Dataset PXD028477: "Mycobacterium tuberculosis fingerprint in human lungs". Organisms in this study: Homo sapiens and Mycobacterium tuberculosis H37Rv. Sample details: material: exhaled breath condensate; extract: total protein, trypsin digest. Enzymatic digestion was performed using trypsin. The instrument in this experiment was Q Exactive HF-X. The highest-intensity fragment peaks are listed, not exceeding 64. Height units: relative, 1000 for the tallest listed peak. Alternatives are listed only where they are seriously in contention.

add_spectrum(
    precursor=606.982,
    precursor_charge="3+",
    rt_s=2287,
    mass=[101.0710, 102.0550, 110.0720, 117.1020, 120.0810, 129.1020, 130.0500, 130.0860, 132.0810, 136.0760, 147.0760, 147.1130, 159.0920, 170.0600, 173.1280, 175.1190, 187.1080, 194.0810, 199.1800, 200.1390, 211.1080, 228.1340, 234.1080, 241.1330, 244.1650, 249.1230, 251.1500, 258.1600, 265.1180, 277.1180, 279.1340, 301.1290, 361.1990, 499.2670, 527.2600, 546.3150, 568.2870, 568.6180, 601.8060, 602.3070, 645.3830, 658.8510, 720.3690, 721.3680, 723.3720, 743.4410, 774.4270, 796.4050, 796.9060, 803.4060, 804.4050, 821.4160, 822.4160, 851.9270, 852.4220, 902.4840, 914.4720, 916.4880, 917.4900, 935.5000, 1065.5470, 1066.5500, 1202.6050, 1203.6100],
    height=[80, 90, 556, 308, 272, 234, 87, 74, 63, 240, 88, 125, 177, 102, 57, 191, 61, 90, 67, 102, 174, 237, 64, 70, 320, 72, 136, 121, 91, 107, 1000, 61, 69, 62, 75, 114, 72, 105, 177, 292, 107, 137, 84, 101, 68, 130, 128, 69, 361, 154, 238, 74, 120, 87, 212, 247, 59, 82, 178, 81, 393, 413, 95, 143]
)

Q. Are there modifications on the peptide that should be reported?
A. Yes. Modification(s): carbamidomethylation on K11.

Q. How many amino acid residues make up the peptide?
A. Peptide length = 13 residues.

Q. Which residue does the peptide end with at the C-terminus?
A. Arginine [R].

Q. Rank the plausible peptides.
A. VQFELHYQEVK(+57.02)WR
P(correct): 0.90

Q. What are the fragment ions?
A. 175.1190 -> y1, 361.1990 -> y2, 546.3150 -> y3, 645.3830 -> y4, 774.4270 -> y5, 902.4840 -> y6, 1065.5470 -> y7, 1202.6050 -> y8, 601.8060 -> y8²⁺, 796.4050 -> y11²⁺, 228.1340 -> b2, 851.9270 -> y12-NH3²⁺, 211.1080 -> b2-NH3, 200.1390 -> a2, 527.2600 -> int. FELH, 101.0710 -> imm Q, 102.0550 -> imm E, 110.0720 -> imm H, 120.0810 -> imm F, 136.0760 -> imm Y, 159.0920 -> imm W, 1066.5500 -> y7 13C

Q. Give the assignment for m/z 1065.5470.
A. The ion y7 accounts for m/z 1065.5470: the last 7 residues (YQEVKWR), charge 1+.